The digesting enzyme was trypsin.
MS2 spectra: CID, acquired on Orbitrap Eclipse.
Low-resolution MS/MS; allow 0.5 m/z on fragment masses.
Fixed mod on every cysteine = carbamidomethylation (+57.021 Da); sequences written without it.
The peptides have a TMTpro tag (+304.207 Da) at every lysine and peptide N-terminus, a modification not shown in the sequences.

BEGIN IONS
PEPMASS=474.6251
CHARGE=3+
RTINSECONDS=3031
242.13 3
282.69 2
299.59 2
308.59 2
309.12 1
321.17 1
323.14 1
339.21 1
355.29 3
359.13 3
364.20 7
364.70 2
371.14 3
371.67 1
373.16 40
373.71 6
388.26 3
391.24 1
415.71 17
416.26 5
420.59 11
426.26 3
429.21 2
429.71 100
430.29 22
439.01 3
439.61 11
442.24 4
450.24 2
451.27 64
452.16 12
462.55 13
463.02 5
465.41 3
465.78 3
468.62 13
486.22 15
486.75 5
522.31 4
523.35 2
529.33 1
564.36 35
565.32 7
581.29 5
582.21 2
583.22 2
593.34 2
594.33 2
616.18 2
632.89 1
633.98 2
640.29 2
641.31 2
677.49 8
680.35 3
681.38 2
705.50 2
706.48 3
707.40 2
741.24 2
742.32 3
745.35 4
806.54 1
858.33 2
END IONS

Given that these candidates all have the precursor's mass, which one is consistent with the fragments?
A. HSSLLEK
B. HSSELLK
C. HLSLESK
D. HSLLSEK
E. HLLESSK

Answer: B

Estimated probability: 0.99
Explained peaks: {"451.27": "y1", "564.36": "y2", "677.49": "y3", "806.54": "y4", "442.24": "b1", "745.35": "b4", "373.16": "b4++", "429.71": "b5++", "486.22": "b6++", "420.59": "b5-H2O++", "468.62": "precursor-H2O+++", "452.16": "y1 isotope", "565.32": "y2 isotope"}